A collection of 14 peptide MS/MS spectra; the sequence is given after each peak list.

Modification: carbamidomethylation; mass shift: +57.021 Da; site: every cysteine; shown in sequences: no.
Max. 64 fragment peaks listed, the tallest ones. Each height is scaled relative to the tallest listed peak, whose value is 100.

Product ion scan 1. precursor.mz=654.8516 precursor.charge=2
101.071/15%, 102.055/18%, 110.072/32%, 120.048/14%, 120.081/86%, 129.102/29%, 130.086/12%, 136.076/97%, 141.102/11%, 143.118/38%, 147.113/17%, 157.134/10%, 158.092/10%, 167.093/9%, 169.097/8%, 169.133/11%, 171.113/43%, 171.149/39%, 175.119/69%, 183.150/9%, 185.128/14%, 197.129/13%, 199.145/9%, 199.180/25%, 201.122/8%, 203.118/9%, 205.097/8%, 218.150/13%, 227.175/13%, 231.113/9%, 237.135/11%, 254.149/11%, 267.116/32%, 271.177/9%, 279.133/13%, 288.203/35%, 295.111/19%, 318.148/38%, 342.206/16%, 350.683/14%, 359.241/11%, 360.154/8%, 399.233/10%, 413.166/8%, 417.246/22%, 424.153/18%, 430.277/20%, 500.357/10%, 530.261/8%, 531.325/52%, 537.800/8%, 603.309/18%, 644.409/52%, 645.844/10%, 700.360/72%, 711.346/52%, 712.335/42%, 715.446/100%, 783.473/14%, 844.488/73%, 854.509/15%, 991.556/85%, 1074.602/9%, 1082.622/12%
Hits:
- GLM[Oxidation]FEALTAAIR - high
Fragment annotation: y1 (175.12), y2 (288.20), y3 (359.24), y4 (430.28), y5 (531.33), y6 (644.41), y7 (715.45), y8 (844.49), y9 (991.56), b2 (171.11), b3 (318.15), y1-NH3 (158.09), y2-NH3 (271.18), b3-CH4SO (254.15), b5-CH4SO (530.26), a2 (143.12), p-H2O^2 (645.84), internal-AL-CO (157.13), internal-AL (185.13), internal-M[Oxidation]F-CO (267.12), internal-M[Oxidation]F (295.11), internal-M[Oxidation]FE (424.15), imm. E (102.06), imm. F (120.08)

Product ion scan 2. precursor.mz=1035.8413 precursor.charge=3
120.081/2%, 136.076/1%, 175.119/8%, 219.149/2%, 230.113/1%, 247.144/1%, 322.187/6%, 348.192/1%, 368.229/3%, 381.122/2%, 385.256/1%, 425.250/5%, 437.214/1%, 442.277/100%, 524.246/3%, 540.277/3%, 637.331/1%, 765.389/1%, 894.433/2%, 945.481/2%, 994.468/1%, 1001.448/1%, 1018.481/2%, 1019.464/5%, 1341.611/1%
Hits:
- FVTLEDTPLIGVTQSYSCSLEQISDFR - fairly high
Fragment annotation: y1 (175.12), y2 (322.19), y3 (437.21), y4 (524.25), y5 (637.33), y6 (765.39), y7 (894.43), y11 (1341.61), b2 (247.14), b3 (348.19), a2 (219.15), imm. F (120.08), imm. Y (136.08)

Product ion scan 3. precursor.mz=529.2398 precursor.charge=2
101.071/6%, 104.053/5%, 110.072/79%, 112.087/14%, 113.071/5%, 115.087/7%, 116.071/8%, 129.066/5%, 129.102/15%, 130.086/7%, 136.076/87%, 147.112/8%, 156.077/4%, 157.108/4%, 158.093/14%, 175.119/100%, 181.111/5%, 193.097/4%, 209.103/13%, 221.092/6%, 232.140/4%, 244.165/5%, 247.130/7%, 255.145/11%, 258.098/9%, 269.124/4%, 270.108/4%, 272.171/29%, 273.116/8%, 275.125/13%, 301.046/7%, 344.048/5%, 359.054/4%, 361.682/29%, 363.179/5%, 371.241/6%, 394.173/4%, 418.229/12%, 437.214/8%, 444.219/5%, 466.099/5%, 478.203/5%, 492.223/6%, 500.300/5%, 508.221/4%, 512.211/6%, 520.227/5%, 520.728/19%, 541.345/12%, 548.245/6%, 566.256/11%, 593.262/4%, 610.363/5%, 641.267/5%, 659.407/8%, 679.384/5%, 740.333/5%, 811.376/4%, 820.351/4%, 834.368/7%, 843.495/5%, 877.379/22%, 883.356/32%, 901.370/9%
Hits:
- YGDREFDR - high
Fragment annotation: y1 (175.12), y3 (437.21), y4 (566.26), y5^2 (361.68), b2 (221.09), b4 (492.22), b7 (883.36), y1-H2O (157.11), y1-NH3 (158.09), y2-NH3 (273.12), y4-H2O (548.25), y6-NH3 (820.35), y7-NH3 (877.38), a2 (193.10), p-NH3^2 (520.73), imm. R-NH3 (112.09), imm. Y (136.08)

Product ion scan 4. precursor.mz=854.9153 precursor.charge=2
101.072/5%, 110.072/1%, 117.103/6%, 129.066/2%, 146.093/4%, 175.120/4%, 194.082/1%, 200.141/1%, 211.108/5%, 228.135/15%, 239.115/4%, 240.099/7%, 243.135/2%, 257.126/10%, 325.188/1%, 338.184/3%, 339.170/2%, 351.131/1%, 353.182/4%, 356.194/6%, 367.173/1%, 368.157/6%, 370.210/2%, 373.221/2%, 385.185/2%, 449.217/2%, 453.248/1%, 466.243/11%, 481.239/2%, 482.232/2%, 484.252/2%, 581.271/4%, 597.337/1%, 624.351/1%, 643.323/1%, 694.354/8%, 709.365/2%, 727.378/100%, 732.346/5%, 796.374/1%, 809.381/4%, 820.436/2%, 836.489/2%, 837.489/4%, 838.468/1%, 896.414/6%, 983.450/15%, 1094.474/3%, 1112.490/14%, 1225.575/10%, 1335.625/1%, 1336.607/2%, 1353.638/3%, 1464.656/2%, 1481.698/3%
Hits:
- VQQQLESSDLDQYR - high
Fragment annotation: y1 (175.12), y2 (338.18), y3 (466.24), y4 (581.27), y5 (694.35), y6 (809.38), y7 (896.41), y8 (983.45), y9 (1112.49), y10 (1225.58), y11 (1353.64), y12 (1481.70), b2 (228.14), b3 (356.19), b4 (484.25), b5 (597.34), y3-NH3 (449.22), y9-H2O (1094.47), y11-H2O (1335.63), y11-NH3 (1336.61), y12-NH3 (1464.66), y12-H2O^2 (732.35), b2-NH3 (211.11), b3-NH3 (339.17), a2 (200.14), internal-LE (243.14), internal-QQ (257.13), internal-QQL (370.21), internal-QQQ (385.19), imm. Q (101.07)

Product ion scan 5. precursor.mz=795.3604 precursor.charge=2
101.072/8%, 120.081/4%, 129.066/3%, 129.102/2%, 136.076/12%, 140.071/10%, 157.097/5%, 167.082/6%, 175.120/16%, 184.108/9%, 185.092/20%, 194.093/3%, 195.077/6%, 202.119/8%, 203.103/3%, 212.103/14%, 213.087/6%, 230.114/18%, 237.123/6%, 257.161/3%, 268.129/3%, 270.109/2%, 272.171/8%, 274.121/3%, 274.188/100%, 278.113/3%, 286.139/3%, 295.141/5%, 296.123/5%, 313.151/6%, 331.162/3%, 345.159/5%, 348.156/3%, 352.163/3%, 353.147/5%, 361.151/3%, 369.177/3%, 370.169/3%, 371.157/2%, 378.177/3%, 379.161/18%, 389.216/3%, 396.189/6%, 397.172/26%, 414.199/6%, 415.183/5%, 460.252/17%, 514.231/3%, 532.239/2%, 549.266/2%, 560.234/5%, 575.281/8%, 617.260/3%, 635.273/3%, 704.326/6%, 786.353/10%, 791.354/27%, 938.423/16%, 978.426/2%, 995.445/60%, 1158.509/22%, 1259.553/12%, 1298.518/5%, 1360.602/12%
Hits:
- QTTTYGFSEDADVR - high
Fragment annotation: y1 (175.12), y2 (274.19), y3 (389.22), y4 (460.25), y5 (575.28), y6 (704.33), y7 (791.35), y8 (938.42), y9 (995.45), y10 (1158.51), y11 (1259.55), y12 (1360.60), b2 (230.11), b3 (331.16), y2-NH3 (257.16), y9-NH3 (978.43), b2-H2O (212.10), b2-NH3 (213.09), b3-H2O (313.15), b4-H2O (414.20), b4-NH3 (415.18), b6-NH3 (635.27), b12-H2O (1298.52), a1 (101.07), a2 (202.12), p-H2O^2 (786.35), internal-TT-H2O (185.09), internal-TT (203.10), internal-ADV (286.14), imm. F (120.08), imm. Y (136.08)

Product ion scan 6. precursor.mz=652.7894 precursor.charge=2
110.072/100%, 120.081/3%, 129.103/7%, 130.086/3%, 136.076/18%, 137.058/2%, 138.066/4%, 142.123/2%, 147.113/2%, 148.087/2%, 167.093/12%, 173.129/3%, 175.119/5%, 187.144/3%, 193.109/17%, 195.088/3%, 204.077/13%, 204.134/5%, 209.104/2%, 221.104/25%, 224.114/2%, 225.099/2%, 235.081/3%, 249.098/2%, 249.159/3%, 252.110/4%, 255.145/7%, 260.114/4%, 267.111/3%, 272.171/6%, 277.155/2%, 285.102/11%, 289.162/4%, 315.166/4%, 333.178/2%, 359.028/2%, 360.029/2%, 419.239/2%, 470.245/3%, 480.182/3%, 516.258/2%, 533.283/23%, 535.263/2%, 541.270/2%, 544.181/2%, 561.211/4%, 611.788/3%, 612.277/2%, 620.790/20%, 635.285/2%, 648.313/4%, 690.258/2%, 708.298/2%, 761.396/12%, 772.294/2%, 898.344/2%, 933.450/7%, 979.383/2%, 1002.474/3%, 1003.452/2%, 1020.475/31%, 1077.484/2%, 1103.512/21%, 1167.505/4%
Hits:
- HM[Oxidation]SGDIDNFPR - high
Fragment annotation: y1 (175.12), y2 (272.17), y3 (419.24), y4 (533.28), y5 (648.31), y6 (761.40), y8 (933.45), y9 (1020.48), y10 (1167.51), b2 (285.10), b5 (544.18), b7 (772.29), y2-NH3 (255.15), y4-NH3 (516.26), y9-H2O (1002.47), y9-NH3 (1003.45), y10-CH4SO (1103.51), b2-CH4SO (221.10), b5-CH4SO (480.18), b7-CH4SO (708.30), p-CH4SO^2 (620.79), imm. H (110.07), imm. F (120.08)

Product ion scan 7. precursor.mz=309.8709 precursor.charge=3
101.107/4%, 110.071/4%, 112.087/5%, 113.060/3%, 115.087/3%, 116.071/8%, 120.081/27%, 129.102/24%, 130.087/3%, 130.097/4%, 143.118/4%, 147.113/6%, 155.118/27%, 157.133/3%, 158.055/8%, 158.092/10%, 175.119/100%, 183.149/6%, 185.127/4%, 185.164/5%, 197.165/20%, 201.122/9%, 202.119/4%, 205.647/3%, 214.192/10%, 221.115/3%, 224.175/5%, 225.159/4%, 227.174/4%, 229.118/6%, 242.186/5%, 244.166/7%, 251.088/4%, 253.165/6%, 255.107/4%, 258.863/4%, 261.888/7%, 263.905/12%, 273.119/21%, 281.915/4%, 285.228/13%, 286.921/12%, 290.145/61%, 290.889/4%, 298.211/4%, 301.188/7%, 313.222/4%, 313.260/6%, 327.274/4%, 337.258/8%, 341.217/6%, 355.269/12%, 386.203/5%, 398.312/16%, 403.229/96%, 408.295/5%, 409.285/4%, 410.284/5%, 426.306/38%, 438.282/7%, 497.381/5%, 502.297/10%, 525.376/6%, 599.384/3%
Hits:
- KIIAVIDR - high
Fragment annotation: y1 (175.12), y2 (290.15), y3 (403.23), y3^2 (202.12), y4 (502.30), b2 (242.19), b3 (355.27), b4 (426.31), b5 (525.38), y1-NH3 (158.09), y2-NH3 (273.12), y3-NH3 (386.20), b2-H2O (224.18), b2-NH3 (225.16), b3-H2O (337.26), b4-H2O (408.30), b4-NH3 (409.29), a1 (101.11), a2 (214.19), a3 (327.27), a4 (398.31), a5 (497.38), internal-IA-CO (157.13), internal-IA (185.13), internal-ID-CO (201.12), internal-II (227.17), internal-ID (229.12), internal-IIA (298.21), imm. R-NH3 (112.09)

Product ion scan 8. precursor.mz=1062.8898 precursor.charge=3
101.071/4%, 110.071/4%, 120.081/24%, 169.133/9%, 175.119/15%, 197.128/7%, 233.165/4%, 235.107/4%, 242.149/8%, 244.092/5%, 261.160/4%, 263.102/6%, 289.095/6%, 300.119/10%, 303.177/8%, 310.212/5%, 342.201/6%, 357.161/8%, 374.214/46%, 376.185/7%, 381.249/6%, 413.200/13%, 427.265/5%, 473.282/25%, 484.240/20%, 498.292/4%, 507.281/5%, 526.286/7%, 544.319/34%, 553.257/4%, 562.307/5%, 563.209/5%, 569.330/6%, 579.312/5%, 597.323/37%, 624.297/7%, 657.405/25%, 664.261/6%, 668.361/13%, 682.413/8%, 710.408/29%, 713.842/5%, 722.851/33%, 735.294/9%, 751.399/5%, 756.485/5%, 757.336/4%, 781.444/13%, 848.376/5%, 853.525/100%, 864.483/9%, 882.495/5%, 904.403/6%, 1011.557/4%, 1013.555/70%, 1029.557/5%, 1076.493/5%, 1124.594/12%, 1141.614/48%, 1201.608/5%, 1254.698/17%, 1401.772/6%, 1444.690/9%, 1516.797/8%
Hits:
- LPSDLAIATFGDNELLDFLQCPVLAVAQR - high
Fragment annotation: y1 (175.12), y2 (303.18), y3 (374.21), y4 (473.28), y5 (544.32), y6 (657.41), y8 (853.53), y8^2 (427.27), y9 (1013.56), y9^2 (507.28), y10 (1141.61), y11 (1254.70), y12 (1401.77), y13 (1516.80), b4 (413.20), b5 (526.29), b6 (597.32), b7 (710.41), b8 (781.44), b9 (882.50), b10 (1029.56), b12 (1201.61), b14 (1444.69), y10-NH3 (1124.59), b6-H2O (579.31), b9-H2O (864.48), b10-H2O (1011.56), a5 (498.29), a6 (569.33), a7 (682.41), internal-PV-CO (169.13), internal-PV (197.13), internal-FL-CO (233.17), internal-DF-CO (235.11), internal-LQ (242.15), internal-NE (244.09), internal-FL (261.16), internal-DF (263.10), internal-QC (289.10), internal-PSD (300.12), internal-PVL (310.21), internal-LLD (342.20), internal-CPV (357.16), internal-LDF (376.19), internal-PVLA (381.25), internal-PSDLA (484.24), imm. Q (101.07), imm. F (120.08)

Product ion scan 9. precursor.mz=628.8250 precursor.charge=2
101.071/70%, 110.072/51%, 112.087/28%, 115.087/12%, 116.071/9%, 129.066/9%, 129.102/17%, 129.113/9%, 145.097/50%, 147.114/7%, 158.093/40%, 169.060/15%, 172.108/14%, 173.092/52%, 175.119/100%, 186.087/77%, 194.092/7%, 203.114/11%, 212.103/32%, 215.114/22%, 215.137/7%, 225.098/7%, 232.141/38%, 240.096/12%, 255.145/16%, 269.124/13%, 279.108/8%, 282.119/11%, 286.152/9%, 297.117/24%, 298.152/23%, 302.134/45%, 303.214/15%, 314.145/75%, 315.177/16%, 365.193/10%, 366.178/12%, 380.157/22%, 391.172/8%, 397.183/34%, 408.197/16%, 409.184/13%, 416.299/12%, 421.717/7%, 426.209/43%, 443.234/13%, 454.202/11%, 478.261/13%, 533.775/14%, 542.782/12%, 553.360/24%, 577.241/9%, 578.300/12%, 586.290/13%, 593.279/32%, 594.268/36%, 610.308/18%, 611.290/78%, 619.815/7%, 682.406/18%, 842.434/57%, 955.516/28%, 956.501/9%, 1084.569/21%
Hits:
- TAEICEHLKR - high
Fragment annotation: y1 (175.12), y2 (303.21), y3 (416.30), y4 (553.36), y5 (682.41), y6 (842.43), y6^2 (421.72), y7 (955.52), y7^2 (478.26), y8^2 (542.78), y9^2 (578.30), b2 (173.09), b3 (302.13), y1-NH3 (158.09), y8-H2O^2 (533.78), a2 (145.10), p-H2O^2 (619.82), imm. H (110.07), imm. R-NH3 (112.09), imm. R (129.11)

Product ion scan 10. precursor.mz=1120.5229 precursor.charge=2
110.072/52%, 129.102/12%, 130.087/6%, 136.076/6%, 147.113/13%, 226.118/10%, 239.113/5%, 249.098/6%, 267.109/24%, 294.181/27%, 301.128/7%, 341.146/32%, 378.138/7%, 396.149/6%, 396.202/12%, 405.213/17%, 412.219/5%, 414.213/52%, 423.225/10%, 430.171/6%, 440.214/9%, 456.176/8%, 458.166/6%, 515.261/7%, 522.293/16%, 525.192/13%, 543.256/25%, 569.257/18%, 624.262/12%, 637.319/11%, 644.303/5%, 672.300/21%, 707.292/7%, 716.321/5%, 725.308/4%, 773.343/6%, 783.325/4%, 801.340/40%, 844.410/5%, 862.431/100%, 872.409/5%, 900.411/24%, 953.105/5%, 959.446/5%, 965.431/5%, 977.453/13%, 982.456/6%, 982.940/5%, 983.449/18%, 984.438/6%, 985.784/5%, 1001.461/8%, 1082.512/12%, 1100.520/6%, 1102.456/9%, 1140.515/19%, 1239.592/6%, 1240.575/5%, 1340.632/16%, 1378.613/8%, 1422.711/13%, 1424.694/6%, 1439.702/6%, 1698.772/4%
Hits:
- LYHEEEVTVYDPQDVEFK - high
Fragment annotation: y1 (147.11), y2 (294.18), y3 (423.23), y4 (522.29), y5 (637.32), y7 (862.43), y8 (977.45), y9 (1140.52), y10 (1239.59), y11 (1340.63), y12 (1439.70), y16^2 (982.46), b3 (414.21), b4 (543.26), b5 (672.30), b6 (801.34), b7 (900.41), b8 (1001.46), b9 (1100.52), b11 (1378.61), y1-H2O (129.10), y1-NH3 (130.09), y3-H2O (405.21), y7-H2O (844.41), y8-H2O (959.45), b3-H2O (396.20), b6-H2O (783.33), b8-H2O (983.45), b9-H2O (1082.51), b16-NH3^2 (965.43), a4 (515.26), a5 (644.30), a6 (773.34), a7 (872.41), internal-PQ (226.12), internal-HE-CO (239.11), internal-HE-H2O (249.10), internal-HE (267.11), internal-YH (301.13), internal-DPQ (341.15), internal-HEE-H2O (378.14), internal-HEE (396.15), internal-YHE (430.17), internal-PQDV (440.21), internal-DPQD (456.18), internal-HEEE (525.19), internal-PQDVE (569.26), internal-PQDVEF (716.32), imm. H (110.07), imm. Y (136.08)

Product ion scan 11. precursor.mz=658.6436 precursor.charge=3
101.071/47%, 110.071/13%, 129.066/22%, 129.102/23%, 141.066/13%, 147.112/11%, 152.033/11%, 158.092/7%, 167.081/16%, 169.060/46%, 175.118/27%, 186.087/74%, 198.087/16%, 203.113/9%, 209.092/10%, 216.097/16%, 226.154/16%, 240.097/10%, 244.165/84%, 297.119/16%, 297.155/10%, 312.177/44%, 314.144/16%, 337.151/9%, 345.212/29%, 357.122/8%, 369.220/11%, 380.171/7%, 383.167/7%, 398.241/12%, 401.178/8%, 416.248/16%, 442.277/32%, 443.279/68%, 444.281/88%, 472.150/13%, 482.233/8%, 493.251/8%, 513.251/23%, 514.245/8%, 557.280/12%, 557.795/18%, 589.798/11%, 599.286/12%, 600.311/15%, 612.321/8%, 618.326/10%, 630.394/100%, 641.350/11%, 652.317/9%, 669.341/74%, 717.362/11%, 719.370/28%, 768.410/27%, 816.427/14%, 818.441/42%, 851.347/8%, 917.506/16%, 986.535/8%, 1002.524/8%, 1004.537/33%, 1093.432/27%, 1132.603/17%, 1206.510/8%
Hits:
- [Gln->pyro-Glu]-QMNDEIHQNLVGVSNHR - high
Fragment annotation: y1 (175.12), y2 (312.18), y4 (513.25), y5 (612.32), y6 (669.34), y7 (768.41), b3 (357.12), b4 (472.15), b9 (1093.43), b10 (1206.51), y1-NH3 (158.09), y6-NH3 (652.32), internal-IHQN (493.25), imm. Q (101.07), imm. H (110.07)

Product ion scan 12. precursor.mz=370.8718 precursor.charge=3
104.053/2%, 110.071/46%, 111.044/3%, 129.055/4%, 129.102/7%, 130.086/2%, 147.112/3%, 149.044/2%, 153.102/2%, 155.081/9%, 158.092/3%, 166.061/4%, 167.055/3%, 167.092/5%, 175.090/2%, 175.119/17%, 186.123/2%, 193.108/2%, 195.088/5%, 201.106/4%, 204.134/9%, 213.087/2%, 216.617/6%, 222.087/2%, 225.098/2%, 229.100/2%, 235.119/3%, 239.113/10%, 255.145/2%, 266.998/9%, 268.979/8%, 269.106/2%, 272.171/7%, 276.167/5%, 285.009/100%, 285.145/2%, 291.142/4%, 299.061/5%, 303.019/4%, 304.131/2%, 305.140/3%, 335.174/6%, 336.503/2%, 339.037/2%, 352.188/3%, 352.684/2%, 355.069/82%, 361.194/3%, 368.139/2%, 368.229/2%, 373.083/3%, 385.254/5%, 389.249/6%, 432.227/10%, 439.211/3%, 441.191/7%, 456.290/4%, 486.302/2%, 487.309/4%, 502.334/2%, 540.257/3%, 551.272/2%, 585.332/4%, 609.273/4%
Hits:
- HREGELITR - high
Fragment annotation: y1 (175.12), y2 (276.17), y3 (389.25), y4 (502.33), b5 (609.27), b5^2 (305.14), y1-NH3 (158.09), y3-H2O^2 (186.12), imm. H (110.07)

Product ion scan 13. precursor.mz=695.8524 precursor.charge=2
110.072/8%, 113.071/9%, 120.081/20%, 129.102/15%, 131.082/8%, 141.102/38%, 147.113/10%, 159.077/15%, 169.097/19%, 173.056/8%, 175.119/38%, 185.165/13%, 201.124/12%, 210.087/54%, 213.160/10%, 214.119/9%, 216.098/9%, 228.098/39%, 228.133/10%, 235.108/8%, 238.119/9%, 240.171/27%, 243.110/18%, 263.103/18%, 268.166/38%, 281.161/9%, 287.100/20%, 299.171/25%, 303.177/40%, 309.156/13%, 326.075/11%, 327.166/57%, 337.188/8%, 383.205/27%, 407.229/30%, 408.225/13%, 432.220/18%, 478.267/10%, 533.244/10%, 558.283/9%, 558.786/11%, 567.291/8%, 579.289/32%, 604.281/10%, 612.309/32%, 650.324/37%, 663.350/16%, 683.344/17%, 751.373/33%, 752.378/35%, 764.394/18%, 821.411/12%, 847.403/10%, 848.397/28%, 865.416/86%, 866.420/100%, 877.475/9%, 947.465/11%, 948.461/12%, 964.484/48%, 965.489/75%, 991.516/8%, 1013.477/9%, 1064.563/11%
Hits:
- DGNLNLTGQAPYK - fairly high
Fragment annotation: y1 (147.11), y3 (407.23), y4 (478.27), y6 (663.35), y7 (764.39), y8 (877.48), y9 (991.52), b2 (173.06), b3 (287.10), y1-H2O (129.10)

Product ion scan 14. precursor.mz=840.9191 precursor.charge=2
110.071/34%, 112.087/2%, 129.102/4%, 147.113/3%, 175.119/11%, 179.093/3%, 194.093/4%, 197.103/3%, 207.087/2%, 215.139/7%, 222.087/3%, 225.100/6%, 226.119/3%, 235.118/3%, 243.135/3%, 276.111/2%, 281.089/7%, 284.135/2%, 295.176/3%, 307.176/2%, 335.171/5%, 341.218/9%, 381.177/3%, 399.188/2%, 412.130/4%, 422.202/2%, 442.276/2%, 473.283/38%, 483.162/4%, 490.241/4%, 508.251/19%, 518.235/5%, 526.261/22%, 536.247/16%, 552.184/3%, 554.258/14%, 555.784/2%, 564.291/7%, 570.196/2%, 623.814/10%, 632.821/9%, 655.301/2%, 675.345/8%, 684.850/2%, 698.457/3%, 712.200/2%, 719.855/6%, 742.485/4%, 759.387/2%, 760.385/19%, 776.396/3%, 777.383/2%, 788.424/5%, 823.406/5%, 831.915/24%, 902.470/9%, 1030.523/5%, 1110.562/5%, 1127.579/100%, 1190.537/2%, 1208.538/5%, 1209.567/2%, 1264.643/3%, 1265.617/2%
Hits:
- ELSSHPQNLSDGQIR - high
Fragment annotation: y1 (175.12), y4 (473.28), y6 (675.35), y7 (788.42), y8 (902.47), y9 (1030.52), y10 (1127.58), y10^2 (564.29), y11 (1264.64), y11^2 (632.82), y13^2 (719.86), y14^2 (776.40), b2 (243.14), b5 (554.26), b11 (1208.54), y10-NH3 (1110.56), y10-NH3^2 (555.78), y11-H2O^2 (623.81), b4-H2O (399.19), b5-H2O (536.25), b7-H2O^2 (381.18), b11-H2O (1190.54), a2 (215.14), a5 (526.26), p-H2O^2 (831.92), internal-SH-CO (197.10), internal-SH-H2O (207.09), internal-SH (225.10), internal-PQ (226.12), internal-HP (235.12), internal-PQNLSD (655.30), imm. H (110.07), imm. R-NH3 (112.09)

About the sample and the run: Digested with trypsin. MS/MS on Q Exactive HF, fragmentation by HCD.